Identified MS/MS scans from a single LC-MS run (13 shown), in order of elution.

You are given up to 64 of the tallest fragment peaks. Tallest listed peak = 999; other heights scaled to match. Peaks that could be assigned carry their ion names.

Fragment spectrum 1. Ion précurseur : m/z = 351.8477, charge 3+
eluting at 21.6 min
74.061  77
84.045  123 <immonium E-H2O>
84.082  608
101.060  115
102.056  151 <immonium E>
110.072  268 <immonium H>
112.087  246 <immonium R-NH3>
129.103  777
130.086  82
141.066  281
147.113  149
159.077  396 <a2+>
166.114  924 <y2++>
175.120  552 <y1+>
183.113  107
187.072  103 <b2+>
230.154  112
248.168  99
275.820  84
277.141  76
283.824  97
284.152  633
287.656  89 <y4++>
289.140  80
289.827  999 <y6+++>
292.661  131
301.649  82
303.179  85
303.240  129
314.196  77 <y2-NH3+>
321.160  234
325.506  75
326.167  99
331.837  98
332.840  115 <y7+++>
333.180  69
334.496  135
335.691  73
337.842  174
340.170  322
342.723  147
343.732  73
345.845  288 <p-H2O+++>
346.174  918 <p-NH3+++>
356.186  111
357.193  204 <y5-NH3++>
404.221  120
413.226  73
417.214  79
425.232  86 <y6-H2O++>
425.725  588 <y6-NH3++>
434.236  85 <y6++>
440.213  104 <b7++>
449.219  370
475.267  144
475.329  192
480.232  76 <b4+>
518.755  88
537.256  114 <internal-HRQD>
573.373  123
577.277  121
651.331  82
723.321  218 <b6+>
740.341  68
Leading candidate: GEHRQDRR
P(correct): 90%
Modifications: none
Chemical formula: C40H68N20O14
Calculated monoisotopic mass: 1052.5224 Da
Bond coverage: 5 of 7

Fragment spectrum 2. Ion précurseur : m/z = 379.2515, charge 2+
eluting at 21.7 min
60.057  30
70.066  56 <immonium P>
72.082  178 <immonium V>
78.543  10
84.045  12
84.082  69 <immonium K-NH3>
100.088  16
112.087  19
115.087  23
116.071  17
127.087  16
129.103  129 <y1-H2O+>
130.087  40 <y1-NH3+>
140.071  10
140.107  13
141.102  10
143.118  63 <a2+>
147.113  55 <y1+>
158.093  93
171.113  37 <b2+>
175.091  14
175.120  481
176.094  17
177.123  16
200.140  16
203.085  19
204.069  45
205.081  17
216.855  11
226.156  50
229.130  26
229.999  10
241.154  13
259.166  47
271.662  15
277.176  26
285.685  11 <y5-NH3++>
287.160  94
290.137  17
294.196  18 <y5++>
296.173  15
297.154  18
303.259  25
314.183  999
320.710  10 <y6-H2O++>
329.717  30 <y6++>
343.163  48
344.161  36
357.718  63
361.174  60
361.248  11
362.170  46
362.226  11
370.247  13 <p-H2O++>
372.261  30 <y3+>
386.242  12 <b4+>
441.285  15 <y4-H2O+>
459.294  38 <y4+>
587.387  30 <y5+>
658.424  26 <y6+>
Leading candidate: VAKSPKK
P(correct): 98%
Modifications: none
Chemical formula: C34H64N10O9
Calculated monoisotopic mass: 756.4858 Da
Bond coverage: 5 of 6

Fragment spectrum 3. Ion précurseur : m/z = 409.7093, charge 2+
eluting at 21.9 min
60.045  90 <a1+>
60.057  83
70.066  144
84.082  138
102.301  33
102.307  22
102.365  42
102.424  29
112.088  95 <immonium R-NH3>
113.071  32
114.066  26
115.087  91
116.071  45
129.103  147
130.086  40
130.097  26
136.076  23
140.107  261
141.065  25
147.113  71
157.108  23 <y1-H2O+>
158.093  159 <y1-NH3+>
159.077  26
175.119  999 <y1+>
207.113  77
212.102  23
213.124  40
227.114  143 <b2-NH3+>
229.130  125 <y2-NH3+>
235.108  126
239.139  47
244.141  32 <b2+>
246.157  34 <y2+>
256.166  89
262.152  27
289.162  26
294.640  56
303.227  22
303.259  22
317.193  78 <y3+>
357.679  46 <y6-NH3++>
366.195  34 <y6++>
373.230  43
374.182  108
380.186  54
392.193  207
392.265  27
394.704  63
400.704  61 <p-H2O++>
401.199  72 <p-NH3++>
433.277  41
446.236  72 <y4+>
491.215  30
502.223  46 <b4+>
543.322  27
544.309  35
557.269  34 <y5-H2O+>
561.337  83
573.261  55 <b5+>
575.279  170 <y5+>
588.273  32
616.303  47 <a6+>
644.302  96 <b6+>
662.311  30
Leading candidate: SREEAAR
P(correct): 99%
Modifications: none
Chemical formula: C31H55N13O13
Calculated monoisotopic mass: 817.4042 Da
Bond coverage: 6 of 6

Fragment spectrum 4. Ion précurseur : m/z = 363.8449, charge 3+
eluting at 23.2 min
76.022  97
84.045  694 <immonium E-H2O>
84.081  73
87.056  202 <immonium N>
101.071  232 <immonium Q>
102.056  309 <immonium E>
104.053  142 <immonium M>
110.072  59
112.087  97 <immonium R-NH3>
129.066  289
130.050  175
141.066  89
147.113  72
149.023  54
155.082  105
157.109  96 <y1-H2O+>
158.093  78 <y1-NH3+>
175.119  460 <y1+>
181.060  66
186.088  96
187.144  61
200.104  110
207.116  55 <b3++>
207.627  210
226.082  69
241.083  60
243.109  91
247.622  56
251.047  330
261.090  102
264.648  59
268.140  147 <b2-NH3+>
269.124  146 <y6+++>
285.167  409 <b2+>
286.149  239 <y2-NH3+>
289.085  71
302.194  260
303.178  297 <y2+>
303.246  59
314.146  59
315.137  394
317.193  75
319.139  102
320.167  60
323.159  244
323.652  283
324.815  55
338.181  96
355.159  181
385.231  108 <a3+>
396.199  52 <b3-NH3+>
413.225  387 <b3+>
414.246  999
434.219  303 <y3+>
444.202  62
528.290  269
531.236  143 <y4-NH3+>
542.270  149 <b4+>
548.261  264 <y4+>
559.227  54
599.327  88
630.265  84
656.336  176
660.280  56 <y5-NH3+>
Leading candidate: RQQENMQR
P(correct): 99%
Modifications: none
Chemical formula: C41H72N18O15S
Calculated monoisotopic mass: 1088.5145 Da
Bond coverage: 6 of 7

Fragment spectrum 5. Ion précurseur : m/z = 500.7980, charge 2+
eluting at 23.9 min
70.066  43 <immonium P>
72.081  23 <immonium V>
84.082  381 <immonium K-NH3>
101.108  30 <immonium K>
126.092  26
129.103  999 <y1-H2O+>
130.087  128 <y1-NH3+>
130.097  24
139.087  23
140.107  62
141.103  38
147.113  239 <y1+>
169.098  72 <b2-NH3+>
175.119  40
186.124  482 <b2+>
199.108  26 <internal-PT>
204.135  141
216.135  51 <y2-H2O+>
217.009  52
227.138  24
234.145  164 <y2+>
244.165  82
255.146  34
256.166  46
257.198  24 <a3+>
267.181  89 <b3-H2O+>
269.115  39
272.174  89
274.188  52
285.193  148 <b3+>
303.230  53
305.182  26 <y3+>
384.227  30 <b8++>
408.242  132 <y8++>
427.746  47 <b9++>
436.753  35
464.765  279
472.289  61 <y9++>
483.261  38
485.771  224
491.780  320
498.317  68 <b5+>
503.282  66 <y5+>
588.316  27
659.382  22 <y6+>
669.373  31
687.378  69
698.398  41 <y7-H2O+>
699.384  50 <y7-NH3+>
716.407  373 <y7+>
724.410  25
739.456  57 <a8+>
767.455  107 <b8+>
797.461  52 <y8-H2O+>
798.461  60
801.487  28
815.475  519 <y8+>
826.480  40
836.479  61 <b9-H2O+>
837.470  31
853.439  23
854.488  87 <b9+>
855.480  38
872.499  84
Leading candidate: GKVGRPTASK
P(correct): 99%
Modifications: none
Chemical formula: C42H77N15O13
Calculated monoisotopic mass: 999.5825 Da
Bond coverage: 8 of 9

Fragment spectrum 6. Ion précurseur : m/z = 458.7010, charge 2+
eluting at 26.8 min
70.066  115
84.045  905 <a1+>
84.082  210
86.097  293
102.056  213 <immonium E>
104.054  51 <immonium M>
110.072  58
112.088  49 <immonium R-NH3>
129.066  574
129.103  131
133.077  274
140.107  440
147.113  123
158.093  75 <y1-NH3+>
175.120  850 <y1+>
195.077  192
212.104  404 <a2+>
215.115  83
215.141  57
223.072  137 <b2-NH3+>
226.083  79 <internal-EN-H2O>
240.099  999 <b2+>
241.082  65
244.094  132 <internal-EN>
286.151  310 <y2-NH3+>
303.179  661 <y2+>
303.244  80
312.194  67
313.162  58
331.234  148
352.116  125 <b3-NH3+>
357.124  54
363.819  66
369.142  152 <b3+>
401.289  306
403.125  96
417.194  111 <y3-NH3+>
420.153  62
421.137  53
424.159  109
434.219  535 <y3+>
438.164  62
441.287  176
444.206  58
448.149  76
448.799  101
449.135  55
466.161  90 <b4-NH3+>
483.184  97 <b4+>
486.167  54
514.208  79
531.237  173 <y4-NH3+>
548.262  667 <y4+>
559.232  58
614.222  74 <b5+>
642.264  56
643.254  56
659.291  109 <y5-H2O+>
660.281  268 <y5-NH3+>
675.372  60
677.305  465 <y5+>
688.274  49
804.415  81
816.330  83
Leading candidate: (-17.03)-QQENMQR
P(correct): 99%
Modifications: cyclisation to pyroglutamate on the N-terminus
Chemical formula: C35H57N13O14S
Calculated monoisotopic mass: 915.3869 Da
Bond coverage: 5 of 6

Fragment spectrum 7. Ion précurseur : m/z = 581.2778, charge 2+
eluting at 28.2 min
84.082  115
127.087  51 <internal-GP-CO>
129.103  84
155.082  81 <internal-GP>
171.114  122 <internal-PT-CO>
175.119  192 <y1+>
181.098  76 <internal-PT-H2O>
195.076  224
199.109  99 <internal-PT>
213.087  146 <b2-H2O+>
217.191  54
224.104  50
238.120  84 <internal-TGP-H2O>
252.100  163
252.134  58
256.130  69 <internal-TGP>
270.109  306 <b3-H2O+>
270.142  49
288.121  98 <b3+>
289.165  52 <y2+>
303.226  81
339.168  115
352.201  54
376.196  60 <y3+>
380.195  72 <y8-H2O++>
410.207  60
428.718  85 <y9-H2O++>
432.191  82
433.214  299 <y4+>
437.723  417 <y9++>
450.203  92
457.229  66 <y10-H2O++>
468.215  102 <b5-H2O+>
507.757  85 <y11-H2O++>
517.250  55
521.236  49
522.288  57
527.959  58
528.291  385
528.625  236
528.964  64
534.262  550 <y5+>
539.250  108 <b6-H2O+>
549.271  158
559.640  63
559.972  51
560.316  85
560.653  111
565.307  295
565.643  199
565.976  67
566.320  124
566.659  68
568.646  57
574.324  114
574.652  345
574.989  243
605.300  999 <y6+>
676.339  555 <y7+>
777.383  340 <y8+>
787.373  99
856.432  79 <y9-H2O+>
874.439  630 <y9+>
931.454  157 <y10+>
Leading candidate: (+42.01)-STGPTAATGSNR
P(correct): 99%
Modifications: acetylation on the N-terminus
Chemical formula: C45H76N16O20
Calculated monoisotopic mass: 1160.5422 Da
Bond coverage: 10 of 11

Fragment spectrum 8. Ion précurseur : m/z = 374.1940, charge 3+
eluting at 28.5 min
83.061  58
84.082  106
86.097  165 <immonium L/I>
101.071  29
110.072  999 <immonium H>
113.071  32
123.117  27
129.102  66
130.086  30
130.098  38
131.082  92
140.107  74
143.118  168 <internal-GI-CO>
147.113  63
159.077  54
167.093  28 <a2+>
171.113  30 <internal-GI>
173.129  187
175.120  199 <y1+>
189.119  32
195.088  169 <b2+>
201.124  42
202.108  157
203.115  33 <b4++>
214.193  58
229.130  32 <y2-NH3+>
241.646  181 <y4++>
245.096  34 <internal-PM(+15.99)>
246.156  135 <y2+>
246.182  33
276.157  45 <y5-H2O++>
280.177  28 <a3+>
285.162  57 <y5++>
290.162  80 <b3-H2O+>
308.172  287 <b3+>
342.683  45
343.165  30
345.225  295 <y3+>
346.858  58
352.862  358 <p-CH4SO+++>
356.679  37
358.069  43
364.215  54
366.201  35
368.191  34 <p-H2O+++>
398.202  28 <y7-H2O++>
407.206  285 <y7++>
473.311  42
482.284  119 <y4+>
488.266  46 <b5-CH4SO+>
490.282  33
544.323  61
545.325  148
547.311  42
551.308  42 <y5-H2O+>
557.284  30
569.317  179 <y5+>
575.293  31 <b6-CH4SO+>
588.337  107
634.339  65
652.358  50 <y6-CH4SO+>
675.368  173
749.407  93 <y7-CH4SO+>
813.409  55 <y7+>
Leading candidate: HGIPM(+15.99)SHVAR
P(correct): 99%
Modifications: oxidation on M5
Chemical formula: C47H77N17O13S
Calculated monoisotopic mass: 1119.5607 Da
Bond coverage: 8 of 9

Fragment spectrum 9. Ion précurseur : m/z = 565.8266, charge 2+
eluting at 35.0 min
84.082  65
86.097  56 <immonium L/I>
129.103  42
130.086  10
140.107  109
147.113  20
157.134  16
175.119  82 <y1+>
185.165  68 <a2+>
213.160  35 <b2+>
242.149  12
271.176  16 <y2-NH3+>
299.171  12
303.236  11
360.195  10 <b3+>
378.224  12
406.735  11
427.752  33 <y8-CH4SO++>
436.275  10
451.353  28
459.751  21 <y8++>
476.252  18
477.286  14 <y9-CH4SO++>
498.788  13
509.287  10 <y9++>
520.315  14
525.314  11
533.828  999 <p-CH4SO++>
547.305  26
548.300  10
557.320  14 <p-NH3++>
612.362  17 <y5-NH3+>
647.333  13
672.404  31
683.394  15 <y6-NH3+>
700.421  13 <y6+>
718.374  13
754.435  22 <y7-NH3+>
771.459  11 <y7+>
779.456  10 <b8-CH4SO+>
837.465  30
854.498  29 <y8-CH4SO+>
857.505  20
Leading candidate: LVM(+15.99)AAANRLR
P(correct): 99%
Modifications: oxidation on M3
Chemical formula: C47H87N17O13S
Calculated monoisotopic mass: 1129.6390 Da
Bond coverage: 5 of 9

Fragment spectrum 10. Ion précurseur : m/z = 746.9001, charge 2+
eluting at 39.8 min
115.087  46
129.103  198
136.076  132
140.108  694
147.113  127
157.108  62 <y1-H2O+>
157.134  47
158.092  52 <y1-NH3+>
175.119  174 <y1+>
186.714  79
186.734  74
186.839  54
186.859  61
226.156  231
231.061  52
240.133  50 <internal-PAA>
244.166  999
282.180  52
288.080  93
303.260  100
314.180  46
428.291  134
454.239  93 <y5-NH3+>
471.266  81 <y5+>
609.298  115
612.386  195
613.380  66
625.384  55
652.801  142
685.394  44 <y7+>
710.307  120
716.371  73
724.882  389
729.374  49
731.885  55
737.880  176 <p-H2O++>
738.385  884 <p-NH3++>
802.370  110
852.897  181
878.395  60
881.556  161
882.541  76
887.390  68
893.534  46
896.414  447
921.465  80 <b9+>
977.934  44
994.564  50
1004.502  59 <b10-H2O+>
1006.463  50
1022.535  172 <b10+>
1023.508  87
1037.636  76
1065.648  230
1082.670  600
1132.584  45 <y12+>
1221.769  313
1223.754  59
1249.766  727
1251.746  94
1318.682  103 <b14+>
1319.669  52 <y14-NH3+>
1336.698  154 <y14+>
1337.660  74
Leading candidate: RGFSTTSAITPAAGR
P(correct): 90%
Modifications: none
Chemical formula: C63H105N21O21
Calculated monoisotopic mass: 1491.7794 Da
Bond coverage: 6 of 14

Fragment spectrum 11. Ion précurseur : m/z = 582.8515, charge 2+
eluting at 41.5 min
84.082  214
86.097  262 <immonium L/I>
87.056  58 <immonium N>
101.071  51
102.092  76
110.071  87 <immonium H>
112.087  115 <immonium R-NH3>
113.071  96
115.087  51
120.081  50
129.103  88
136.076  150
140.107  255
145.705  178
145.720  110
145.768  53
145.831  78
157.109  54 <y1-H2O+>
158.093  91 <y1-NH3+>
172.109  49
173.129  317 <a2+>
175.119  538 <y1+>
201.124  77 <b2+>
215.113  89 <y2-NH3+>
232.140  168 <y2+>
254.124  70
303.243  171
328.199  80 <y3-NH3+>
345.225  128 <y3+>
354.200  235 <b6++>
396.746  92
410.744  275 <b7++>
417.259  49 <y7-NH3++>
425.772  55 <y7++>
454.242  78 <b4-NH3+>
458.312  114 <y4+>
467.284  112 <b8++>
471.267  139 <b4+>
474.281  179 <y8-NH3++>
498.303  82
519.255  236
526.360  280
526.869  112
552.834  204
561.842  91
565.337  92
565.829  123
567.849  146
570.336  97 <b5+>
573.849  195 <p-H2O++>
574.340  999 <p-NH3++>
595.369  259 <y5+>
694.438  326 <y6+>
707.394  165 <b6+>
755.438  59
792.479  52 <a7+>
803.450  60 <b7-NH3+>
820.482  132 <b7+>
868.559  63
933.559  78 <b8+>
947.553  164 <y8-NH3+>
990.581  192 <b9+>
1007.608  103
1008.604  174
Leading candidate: SLNRVHLLGR
P(correct): 99%
Modifications: none
Chemical formula: C50H89N19O13
Calculated monoisotopic mass: 1163.6887 Da
Bond coverage: 8 of 9

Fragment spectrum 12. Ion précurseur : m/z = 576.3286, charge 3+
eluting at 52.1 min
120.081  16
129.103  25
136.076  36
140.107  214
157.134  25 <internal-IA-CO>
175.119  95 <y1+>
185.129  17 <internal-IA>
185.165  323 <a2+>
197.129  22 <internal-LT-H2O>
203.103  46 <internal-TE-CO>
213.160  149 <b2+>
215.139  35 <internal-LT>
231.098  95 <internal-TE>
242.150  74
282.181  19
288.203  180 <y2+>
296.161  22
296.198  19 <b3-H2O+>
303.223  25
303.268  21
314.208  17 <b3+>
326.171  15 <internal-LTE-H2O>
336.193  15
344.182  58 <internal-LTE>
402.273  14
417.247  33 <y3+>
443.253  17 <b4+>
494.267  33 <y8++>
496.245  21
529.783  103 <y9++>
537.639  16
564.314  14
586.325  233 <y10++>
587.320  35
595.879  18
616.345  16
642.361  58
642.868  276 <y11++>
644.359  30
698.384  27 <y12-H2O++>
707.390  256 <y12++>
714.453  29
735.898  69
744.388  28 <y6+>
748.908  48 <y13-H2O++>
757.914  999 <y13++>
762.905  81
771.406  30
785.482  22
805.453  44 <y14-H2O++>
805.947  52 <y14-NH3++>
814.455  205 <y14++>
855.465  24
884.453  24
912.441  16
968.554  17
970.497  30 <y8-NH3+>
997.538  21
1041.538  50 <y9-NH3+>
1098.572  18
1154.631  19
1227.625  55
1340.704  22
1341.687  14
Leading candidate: VLTEIIASRTPEELR
P(correct): 99%
Modifications: none
Chemical formula: C75H131N21O25
Calculated monoisotopic mass: 1725.9625 Da
Bond coverage: 11 of 14

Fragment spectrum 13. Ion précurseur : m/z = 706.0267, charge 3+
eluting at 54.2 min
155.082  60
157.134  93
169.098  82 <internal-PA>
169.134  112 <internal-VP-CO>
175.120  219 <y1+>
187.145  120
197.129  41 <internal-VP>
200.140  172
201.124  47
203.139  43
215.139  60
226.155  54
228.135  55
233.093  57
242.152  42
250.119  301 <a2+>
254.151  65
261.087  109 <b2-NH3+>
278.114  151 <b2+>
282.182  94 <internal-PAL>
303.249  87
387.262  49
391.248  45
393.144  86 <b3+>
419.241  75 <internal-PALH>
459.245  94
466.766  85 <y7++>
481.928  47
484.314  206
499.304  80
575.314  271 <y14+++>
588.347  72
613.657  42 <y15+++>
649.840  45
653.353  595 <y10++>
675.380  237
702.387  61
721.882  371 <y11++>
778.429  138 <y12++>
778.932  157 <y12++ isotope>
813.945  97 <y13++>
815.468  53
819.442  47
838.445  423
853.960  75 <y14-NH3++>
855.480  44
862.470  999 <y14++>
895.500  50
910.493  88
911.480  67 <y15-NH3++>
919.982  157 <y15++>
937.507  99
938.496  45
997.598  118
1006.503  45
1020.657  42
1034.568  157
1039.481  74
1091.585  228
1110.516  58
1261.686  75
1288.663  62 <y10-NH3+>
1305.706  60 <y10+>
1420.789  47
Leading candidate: NYDPALHPFEVPREYIR
P(correct): 99%
Modifications: none
Chemical formula: C98H142N26O27
Calculated monoisotopic mass: 2115.0538 Da
Bond coverage: 8 of 16

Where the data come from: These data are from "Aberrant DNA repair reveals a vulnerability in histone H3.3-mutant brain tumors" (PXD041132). The sample originates from Homo sapiens. Sample details: strain: U2OS; material: cells (histone gel bands from total extract). Protease: trypsin. MS/MS on Q Exactive HF, fragmentation by HCD.